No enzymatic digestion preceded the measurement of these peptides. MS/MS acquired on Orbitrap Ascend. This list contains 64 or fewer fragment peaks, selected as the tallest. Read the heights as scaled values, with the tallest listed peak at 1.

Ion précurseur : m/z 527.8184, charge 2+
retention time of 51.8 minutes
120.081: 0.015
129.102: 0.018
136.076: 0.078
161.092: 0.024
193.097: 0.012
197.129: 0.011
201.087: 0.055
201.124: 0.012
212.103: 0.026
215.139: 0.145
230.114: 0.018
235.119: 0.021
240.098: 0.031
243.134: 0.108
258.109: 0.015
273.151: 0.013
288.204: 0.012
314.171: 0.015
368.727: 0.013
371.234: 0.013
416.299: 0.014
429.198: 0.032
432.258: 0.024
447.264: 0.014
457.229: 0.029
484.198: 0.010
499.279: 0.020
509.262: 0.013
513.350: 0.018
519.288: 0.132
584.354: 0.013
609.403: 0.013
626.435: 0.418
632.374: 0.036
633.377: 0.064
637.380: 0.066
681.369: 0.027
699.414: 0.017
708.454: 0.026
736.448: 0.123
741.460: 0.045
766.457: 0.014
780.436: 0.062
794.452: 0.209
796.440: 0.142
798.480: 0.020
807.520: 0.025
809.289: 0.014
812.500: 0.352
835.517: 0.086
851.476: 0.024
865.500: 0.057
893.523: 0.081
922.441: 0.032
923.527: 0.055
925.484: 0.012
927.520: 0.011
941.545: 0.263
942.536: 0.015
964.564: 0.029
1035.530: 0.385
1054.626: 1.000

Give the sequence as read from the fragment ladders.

With a charge of 2+, the precursor at m/z 527.8184 amounts to 1053.622 Da as a neutral molecule.

y ladder (C-terminus first), start = water + proton (19.018):
y2 288.204: +269.186 = maybe L/I + R; order not shown
y3 416.299: +128.095 = K
y5 626.435: +210.136 = maybe L/I + P; order not shown
y6 741.460: +115.025 = D
y7 812.500: +71.040 = A
y8 941.545: +129.045 = E
Between the last y ion and the whole peptide (MH+): 113.08 = L/I

b ladder, read from the N-terminal end, beginning with a proton (1.007):
b2 243.134: +242.127 = maybe E + L/I, or K + N; order not shown
b3 314.171: +71.037 = A
b4 429.198: +115.027 = D
b? 923.527: +494.329 = an open gap
From: last b ion; to: whole peptide (MH+ - H2O); difference: 113.09 = L/I

From b 923.527, y 288.204 and the neutral mass: 156.09 = R

The steps fix LEAD[210.136 Da]KRL, where a mass stands for residues that they leave open. L stands for leucine or isoleucine, which have the same mass.

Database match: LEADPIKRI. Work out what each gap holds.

210.136: PI, 210.137 by calculation
Peptide mass: 1053.618 Da (calculated).

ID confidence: 99%
Ion assignments: {"215.14": "a2", "243.13": "b2", "288.20": "y2", "314.17": "b3", "371.23": "y6^2+", "416.30": "y3", "429.20": "b4", "609.40": "y5-NH3", "626.44": "y5", "741.46": "y6", "812.50": "y7", "923.53": "b8", "941.55": "y8", "1054.63": "parent"}